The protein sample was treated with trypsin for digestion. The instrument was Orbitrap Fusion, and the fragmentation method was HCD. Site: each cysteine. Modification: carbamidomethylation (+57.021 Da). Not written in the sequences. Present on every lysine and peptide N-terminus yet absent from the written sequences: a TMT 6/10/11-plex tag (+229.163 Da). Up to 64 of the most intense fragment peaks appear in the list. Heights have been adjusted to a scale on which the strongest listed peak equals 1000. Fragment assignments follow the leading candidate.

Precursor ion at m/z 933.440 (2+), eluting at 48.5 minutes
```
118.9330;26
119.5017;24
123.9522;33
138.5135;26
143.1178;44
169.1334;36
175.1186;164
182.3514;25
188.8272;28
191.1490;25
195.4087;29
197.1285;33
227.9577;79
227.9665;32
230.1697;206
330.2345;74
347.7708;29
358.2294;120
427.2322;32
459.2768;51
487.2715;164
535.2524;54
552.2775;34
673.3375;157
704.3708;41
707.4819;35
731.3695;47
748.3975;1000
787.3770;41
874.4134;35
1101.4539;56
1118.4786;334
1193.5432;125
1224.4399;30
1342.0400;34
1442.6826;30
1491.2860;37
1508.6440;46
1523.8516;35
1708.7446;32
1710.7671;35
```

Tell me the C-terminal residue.
The residue is arginine (R).

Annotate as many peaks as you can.
y6 (748.3975); b8 (1118.4786); cleaved tag (230.1697); y1 (175.1186); b2 (487.2715); b4 (673.3375); y10 (1193.5432); b1 (358.2294); a1 (330.2345); b8-17 (1101.4539); y4-17 (535.2524); a2 (459.2768); y6-17 (731.3695); y13 (1508.6440); b5 (787.3770); internal PV-28 (169.1334); b6 (874.4134); y4 (552.2775); internal PV (197.1285)

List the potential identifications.
QEADNSEDPVFTER
Reliability: 99%
Alternatives: none